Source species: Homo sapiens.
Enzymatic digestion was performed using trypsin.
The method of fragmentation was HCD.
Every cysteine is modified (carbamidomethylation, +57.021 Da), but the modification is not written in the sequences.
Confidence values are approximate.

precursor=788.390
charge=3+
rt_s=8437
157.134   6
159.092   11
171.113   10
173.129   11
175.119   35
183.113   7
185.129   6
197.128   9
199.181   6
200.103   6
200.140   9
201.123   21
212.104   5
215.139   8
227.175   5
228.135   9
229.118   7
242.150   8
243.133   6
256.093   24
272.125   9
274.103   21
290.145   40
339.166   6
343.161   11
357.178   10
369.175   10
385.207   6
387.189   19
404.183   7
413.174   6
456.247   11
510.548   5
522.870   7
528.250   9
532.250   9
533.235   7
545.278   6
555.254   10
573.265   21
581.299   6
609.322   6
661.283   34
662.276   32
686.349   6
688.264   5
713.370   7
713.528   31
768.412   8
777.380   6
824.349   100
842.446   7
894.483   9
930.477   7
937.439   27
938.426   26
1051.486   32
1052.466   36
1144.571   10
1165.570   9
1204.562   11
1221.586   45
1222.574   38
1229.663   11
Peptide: GSELWLGVDALGLN(+0.98)IYEQNDR - high or GSELWLGVDALGLNIYEQNDR with an M+1 precursor - very low
The 1 Da shift has two readings: isotope or deamidation.
Formula: C104H159N27O36 | Calculated mass: 2362.1441 Da | Intensity explained: 62% | Bonds covered: 15 of 20 | Organism: Homo sapiens | Stretches of unproven order: G1-E3, G7-V8, D9-L11
Ions assigned (best match): internal AL-CO (157.134); imm(W) (159.092); internal LG (171.113); y1+ (175.119); internal AL (185.129); internal LN(+0.98)-CO (201.123); internal EL-CO (215.139); internal LN(+0.98) (229.118); internal ALG (242.150); internal EL (243.133); b3-H2O+ (256.093); internal GVD (272.125); b3+ (274.103); y2+ (290.145); internal GVDA (343.161); internal DALG (357.178); b4-H2O+ (369.175); internal LGVD (385.207); b4+ (387.189); y3+ (404.183); y4+ (532.250); b5-H2O+ (555.254); b5+ (573.265); y5+ (661.283); b6+ (686.349); y6+ (824.349); b8+ (842.446); y7+ (937.439); y8+ (1052.466); y20-H2O++ (1144.571); y9+ (1165.570); y10-H2O+ (1204.562); y10+ (1222.574)